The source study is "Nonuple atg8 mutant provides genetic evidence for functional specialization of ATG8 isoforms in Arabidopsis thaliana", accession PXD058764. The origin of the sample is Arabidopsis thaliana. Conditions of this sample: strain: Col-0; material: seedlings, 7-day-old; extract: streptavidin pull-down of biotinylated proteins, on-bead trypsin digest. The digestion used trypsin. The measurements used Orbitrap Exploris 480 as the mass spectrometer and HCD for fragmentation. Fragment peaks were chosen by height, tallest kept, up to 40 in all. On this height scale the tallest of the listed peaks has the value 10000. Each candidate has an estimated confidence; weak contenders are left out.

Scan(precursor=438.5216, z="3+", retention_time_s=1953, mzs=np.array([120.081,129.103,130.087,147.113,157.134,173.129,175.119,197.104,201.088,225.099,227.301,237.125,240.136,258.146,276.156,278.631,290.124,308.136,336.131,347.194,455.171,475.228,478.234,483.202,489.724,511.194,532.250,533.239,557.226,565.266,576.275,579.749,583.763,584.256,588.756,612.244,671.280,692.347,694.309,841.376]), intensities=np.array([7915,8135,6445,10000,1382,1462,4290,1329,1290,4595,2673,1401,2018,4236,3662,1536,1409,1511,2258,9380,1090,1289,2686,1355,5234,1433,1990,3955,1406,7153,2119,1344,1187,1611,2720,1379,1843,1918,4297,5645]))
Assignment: M(+15.99)TSHFESMAEK - almost certain, 99%
Modifications: oxidation on M1; Chemical formula: C54H84N14O20S2; Monoisotopic mass: 1312.5428 Da; Precursor error: +0.1 ppm; Share of listed intensity explained: 69%
Peak annotations:
y1	147.113
y2	276.156
y3	347.194
y4	478.234
y5	565.266
y6	694.309
y7	841.376
y8++	489.724
y9++	533.239
y10++	583.763
y1-H2O	129.103
y1-NH3	130.087
y2-H2O	258.146
b4-H2O	455.171
internal-SH-CO	197.104
internal-AE	201.088
internal-SH	225.099
imm(F)	120.081